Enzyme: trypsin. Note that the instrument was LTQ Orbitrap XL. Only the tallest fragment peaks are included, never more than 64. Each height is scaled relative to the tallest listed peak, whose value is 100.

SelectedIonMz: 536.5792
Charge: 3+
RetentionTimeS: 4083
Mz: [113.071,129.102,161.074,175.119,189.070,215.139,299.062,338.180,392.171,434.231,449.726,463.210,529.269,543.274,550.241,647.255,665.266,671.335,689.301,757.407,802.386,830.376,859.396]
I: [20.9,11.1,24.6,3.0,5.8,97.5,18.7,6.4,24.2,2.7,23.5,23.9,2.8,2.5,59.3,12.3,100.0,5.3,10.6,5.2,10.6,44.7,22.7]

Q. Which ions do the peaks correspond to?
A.
175.12: y1
392.17: y3
463.21: y4
550.24: y5
665.27: y6
338.18: b3
830.38: b8
647.26: y6-18
802.39: a8

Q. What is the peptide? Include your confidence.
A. VTHFSSNGLDSAC(cam)GR
Probability: 0.99

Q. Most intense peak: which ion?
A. The peak at m/z 665.266 is the ion y6, which here means the last 6 residues (DSACGR), charge 1+.

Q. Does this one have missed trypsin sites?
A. No site was missed.